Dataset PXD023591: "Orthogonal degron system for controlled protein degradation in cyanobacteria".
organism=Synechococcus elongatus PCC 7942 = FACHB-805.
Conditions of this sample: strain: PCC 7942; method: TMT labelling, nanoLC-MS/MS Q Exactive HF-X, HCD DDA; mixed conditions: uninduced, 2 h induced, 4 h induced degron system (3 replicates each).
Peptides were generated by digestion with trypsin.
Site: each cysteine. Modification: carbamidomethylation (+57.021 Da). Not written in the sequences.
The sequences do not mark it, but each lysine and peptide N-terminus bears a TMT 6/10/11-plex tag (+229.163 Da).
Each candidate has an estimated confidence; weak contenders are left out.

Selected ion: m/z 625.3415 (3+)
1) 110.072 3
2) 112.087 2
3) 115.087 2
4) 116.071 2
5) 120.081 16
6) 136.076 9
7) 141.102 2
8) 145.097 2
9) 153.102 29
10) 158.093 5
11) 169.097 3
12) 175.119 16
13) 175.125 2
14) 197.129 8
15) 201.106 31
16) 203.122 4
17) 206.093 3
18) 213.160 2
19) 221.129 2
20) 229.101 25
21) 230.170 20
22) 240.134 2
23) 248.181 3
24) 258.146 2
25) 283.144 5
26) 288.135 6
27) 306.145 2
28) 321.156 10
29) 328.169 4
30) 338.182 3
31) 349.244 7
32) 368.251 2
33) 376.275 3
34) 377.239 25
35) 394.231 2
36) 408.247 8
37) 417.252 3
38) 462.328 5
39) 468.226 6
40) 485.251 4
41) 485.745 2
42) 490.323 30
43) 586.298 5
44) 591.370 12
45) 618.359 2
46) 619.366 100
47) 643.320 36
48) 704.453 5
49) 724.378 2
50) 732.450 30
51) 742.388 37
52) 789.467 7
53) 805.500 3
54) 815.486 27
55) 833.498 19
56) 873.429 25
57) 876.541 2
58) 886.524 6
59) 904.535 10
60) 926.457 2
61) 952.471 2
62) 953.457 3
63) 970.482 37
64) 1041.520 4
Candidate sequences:
- FLEITAPMVGTFYR, 0.99
Chemical formula: C86[13C]4H137N18[15N]O22S
Monoisotopic mass: 1873.0011 Da
Precursor error: +0.8 ppm
Matched intensity: 86%
Source protein: Biotin carboxyl carrier protein of acetyl-CoA carboxylase (accB, Q54761)
Observed mass: 1873.003 Da
Order taken from the database: none
Annotation:
imm R-17: 112.087
imm F: 120.081
imm Y: 136.076
AP-28 internal: 141.102
y1-17: 158.093
AP internal: 169.097
y1: 175.119
PM-28 internal: 201.106
PM internal: 229.101
cleaved tag: 230.170
VGT-18 internal: 240.134
VGT internal: 258.146
GTF-18 internal: 288.135
GTF internal: 306.145
y2-17: 321.156
PMV internal: 328.169
y2: 338.182
a1: 349.244
b1: 377.239
a2: 462.328
y3-17: 468.226
y3: 485.251
y8(2+): 485.745
b2: 490.323
y4: 586.298
a3: 591.370
b3: 619.366
y5: 643.320
a4: 704.453
y6-18: 724.378
b4: 732.450
y6: 742.388
a5: 805.500
b5-18: 815.486
b5: 833.498
y7: 873.429
a6: 876.541
b6-18: 886.524
b6: 904.535
y8-18: 952.471
y8-17: 953.457
y8: 970.482
y9: 1041.520